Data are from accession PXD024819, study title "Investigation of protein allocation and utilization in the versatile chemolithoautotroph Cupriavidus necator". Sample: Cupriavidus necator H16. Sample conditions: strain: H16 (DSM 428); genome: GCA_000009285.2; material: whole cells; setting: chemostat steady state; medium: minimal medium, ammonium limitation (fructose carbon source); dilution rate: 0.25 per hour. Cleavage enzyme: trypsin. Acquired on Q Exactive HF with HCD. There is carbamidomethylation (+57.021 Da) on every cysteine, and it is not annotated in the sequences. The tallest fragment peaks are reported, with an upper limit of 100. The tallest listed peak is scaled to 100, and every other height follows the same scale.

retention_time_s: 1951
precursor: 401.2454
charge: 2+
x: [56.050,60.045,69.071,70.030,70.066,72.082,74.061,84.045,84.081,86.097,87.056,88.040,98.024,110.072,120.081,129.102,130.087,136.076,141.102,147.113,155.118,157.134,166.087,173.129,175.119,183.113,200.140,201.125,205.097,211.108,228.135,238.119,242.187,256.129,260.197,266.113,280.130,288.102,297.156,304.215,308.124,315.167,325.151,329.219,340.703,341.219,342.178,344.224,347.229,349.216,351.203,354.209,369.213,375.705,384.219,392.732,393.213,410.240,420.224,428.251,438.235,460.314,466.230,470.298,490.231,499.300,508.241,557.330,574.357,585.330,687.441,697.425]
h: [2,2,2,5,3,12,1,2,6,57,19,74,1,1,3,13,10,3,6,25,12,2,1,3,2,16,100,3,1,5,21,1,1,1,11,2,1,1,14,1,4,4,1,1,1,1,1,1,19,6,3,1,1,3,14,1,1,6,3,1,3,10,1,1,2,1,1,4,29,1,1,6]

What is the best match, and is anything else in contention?
NINLSIK
Match probability: 0.99

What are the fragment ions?
147.113 (y1), 260.197 (y2), 347.229 (y3), 460.314 (y4), 574.357 (y5), 687.441 (y6), 344.224 (y6^2+), 228.135 (b2), 342.178 (b3), 129.102 (y1-H2O), 130.087 (y1-NH3), 242.187 (y2-H2O), 329.219 (y3-H2O), 557.330 (y5-NH3), 211.108 (b2-NH3), 325.151 (b3-NH3), 438.235 (b4-NH3), 87.056 (a1), 200.140 (a2), 392.732 (precursor-NH3^2+), 173.129 (int LS-CO), 183.113 (int LS-H2O), 201.125 (int LS), 297.156 (int NLS-H2O), 315.167 (int NLS), 341.219 (int INL), 428.251 (int INLS), 60.045 (S immonium), 84.081 (K-NH3 immonium), 86.097 (L/I immonium)

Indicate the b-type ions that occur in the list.
b2 and b3.